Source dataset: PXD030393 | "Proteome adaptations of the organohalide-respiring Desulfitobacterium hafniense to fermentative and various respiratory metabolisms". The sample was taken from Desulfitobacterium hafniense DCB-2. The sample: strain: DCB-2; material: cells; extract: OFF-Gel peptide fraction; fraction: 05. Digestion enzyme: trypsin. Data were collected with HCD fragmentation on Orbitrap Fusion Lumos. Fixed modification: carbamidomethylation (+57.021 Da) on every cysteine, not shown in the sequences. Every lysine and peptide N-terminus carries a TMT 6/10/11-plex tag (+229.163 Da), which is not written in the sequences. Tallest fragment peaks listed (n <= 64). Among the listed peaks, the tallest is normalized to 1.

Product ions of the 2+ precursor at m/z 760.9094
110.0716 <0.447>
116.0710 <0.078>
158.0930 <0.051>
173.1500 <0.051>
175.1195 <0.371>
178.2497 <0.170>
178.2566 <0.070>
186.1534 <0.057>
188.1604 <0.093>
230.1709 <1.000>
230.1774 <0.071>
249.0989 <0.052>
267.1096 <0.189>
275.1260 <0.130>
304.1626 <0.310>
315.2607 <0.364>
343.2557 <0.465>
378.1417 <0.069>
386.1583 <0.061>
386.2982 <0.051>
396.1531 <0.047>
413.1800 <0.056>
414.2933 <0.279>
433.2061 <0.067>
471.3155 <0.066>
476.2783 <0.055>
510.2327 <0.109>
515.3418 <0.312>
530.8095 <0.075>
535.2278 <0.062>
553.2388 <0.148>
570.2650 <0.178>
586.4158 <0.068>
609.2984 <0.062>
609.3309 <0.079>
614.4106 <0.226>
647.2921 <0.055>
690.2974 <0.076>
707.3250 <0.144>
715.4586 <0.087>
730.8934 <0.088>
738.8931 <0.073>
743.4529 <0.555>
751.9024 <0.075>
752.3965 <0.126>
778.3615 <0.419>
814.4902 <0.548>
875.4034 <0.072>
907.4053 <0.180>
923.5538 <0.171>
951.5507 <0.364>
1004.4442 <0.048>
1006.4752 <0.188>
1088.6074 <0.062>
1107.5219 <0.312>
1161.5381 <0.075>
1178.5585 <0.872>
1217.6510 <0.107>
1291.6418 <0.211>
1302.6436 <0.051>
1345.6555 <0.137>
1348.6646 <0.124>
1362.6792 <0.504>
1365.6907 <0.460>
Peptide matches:
#1 IATVEAHHQ(deam)ER, probability 99%
PTMs: deamidation on Q9
Formula: C62[13C]4H106N19[15N]O21
Theoretical neutral mass: 1519.7946 Da
Error: +6.3 ppm
Matched intensity: 76%
Taxon: Desulfitobacterium hafniense
Neutral mass: 1519.804 Da
Fragment assignments:
y1: 175.1195
y2: 304.1626
y3: 433.2061
y4: 570.2650
y5: 707.3250
y6: 778.3615
y7: 907.4053
y8: 1006.4752
y9: 1107.5219
y10: 1178.5585
b1: 343.2557
b2: 414.2933
b3: 515.3418
b4: 614.4106
b5: 743.4529
b6: 814.4902
b7: 951.5507
b7^2+: 476.2783
b8: 1088.6074
b9: 1217.6510
b9^2+: 609.3309
y1-NH3: 158.0930
y4-NH3: 553.2388
y5-NH3: 690.2974
y10-NH3: 1161.5381
a1: 315.2607
a2: 386.2982
a4: 586.4158
a5: 715.4586
a7: 923.5538
prec-H2O^2+: 751.9024
prec-NH3^2+: 752.3965
int(HQ(deam)): 267.1096
int(HH): 275.1260
int(HQ(deam)E-H2O): 378.1417
int(HQ(deam)E): 396.1531
Imm-H: 110.0716
whole tag: 230.1709